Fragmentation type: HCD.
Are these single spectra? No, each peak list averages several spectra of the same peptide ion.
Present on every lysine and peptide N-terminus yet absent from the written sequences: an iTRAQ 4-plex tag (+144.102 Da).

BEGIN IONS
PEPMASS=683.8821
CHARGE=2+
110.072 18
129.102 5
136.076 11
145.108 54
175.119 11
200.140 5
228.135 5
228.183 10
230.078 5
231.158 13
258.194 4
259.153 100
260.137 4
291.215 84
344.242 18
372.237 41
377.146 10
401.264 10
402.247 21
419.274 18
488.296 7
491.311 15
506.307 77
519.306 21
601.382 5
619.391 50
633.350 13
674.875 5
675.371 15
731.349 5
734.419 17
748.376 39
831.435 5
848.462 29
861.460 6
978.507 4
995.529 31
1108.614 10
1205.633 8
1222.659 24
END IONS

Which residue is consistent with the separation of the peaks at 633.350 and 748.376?
For a gap of 115.026, the match is aspartate (D), with residue mass 115.027.

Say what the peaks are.
mz,ion
259.153,b1
291.215,y1
506.307,y3
145.108,cleaved tag
619.391,y4
372.237,b2
748.376,b5
995.529,y7
848.462,y6
402.247,y2-NH3
519.306,b3
344.242,a2
419.274,y2
734.419,y5
491.311,a3
675.371,p-NH3(2+)
231.158,a1
633.350,b4
377.146,int(FND)
1108.614,y8
401.264,y2-H2O
488.296,y3-H2O
861.460,b6
831.435,y6-NH3
230.078,int(ND)
674.875,p-H2O(2+)
601.382,y4-H2O
731.349,b5-NH3
978.507,y7-NH3

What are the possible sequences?
NIFNDISQK [high]